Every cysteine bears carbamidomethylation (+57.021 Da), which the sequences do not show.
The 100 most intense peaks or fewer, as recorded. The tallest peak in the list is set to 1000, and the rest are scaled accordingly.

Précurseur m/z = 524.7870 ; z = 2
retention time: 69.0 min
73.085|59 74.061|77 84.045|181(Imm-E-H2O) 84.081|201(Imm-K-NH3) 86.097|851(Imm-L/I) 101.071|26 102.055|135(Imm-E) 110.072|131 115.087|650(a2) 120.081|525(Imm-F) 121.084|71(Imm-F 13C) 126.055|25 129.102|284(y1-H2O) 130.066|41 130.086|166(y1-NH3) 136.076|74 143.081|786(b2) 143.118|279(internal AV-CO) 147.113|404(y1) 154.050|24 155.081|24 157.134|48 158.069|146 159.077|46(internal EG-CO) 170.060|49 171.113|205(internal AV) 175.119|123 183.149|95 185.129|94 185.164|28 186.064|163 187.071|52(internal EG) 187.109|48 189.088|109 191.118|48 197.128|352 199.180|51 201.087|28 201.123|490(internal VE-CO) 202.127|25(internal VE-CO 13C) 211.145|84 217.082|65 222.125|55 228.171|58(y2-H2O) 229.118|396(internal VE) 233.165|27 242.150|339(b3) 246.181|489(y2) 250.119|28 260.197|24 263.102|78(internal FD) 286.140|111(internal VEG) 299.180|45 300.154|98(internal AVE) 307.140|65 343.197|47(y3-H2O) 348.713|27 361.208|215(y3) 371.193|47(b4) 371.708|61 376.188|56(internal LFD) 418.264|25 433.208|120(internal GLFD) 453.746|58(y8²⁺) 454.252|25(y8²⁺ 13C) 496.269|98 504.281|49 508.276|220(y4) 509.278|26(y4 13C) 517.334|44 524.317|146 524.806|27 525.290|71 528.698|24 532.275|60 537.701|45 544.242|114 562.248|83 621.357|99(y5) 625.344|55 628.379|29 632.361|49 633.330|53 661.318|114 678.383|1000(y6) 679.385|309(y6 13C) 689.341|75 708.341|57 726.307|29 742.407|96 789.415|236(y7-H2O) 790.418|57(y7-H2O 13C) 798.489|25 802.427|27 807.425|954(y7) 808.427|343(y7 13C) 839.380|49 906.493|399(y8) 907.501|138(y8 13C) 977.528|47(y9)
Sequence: AAVEGLFDVK
Probability correct: 99%
Also possible: none
Mass error: -0.6 ppm
Intensity explained: 75%
Order not shown by the fragments: none

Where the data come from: Material from Methylocystis hydrogenophila was analysed. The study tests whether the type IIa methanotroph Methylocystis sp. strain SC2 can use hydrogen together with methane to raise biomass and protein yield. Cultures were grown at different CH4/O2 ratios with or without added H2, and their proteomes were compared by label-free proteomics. Experimental condition: strain: SC2; material: cells. The protease used was trypsin. What were the spectra measured on? Q Exactive.